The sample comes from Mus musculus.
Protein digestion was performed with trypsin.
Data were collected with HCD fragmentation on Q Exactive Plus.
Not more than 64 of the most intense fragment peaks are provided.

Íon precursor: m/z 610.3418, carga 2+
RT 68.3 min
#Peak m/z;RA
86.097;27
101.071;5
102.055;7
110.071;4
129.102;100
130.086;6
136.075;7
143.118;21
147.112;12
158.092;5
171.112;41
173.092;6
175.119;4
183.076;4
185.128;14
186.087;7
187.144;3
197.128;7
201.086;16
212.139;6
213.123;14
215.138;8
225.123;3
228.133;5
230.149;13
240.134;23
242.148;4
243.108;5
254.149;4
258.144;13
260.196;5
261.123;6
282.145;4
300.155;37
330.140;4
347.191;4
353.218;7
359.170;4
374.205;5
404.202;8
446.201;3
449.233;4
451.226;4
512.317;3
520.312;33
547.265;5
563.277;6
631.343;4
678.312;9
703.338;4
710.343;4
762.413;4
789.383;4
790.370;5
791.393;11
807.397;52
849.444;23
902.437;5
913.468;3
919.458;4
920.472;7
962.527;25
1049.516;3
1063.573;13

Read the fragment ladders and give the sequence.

Precursor record: m/z 610.3418 | charge 2+ | neutral mass 1218.669 Da.

y fragments, read from the C-terminus, starting with one water and one proton (19.018):
y1 147.112: +128.094 = K
y2 260.196: +113.084 = L/I
y4 520.312: +260.116 = a gap, perhaps L/I + M(+15.99), or P + Y
y6 762.413: +242.101 = a gap, perhaps N + Q
y7 849.444: +87.031 = S
y8 962.527: +113.083 = L/I
y9 1063.573: +101.046 = T
From the end of the y ladder to the whole peptide (MH+): 156.10 = V with the terminal +57.02

These steps get as far as [Carbamidomethyl]-VTLS{242.101}{260.116}LK, leaving the gaps open. Mass does not tell L from I, so L stands for either.

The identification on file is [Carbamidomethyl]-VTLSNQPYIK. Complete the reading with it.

- NQ: calculated 242.102, observed 242.101
- PY: calculated 260.116, observed 260.116
Total: 1218.661 Da calculated, 1218.669 Da from the precursor.

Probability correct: 85%
Identified fragments: 147.112 (y1); 260.196 (y2); 520.312 (y4); 762.413 (y6); 849.444 (y7); 962.527 (y8); 1063.573 (y9); 258.144 (b2); 130.086 (y1-17); 631.343 (y5-17); 240.134 (b2-18); 353.218 (b3-18); 129.102 (a1); 230.149 (a2); 187.144 (int. TL-28); 197.128 (int. TL-18); 215.138 (int. TL); 243.108 (int. NQ); 261.123 (int. PY); 330.140 (int. SNQ); 374.205 (int. PYI); 86.097 (L/I immonium); 101.071 (Q immonium); 136.075 (Y immonium)